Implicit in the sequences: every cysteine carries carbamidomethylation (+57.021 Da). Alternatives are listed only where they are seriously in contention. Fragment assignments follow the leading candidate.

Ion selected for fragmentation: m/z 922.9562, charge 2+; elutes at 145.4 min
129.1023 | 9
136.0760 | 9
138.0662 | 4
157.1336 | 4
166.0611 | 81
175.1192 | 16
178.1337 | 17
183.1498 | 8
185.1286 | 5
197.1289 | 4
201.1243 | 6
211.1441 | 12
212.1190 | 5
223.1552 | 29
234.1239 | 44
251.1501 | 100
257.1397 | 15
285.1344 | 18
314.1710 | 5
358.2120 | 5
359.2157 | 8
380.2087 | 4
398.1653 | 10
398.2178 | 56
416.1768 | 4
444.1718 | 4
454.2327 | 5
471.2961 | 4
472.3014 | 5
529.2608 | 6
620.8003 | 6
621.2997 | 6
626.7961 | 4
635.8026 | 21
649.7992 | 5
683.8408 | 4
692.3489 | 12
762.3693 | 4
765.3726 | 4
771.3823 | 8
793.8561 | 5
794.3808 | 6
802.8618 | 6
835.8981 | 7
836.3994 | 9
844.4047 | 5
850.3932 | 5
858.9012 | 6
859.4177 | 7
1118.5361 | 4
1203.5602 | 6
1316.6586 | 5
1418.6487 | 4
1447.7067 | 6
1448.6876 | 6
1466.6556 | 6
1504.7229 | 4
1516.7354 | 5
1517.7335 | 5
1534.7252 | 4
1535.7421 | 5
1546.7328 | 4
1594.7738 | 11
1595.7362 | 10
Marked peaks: 129.1023 [y1-H2O], 136.0760 [Y immonium], 223.1552 [a2], 251.1501 [b2], 380.2087 [b3-H2O], 398.2178 [b3], 416.1768 [int HFM], 529.2608 [b4], 1203.5602 [y11], 1316.6586 [y12], 1447.7067 [y13], 1594.7738 [y14]
Proposed sequence: IHFMLSSYAPIISAEK plus a calcium ion in place of two protons (+37.947 Da), site not determined (low)
Neutral mass: 1843.898 Da

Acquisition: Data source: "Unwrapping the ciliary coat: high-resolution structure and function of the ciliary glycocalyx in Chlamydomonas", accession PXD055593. Material from Chlamydomonas reinhardtii was analysed. Recorded for this sample: strain: M32; genotype: wild type; material: isolated cilia. Digestion protease: trypsin. Data were collected with HCD fragmentation on Q Exactive HF.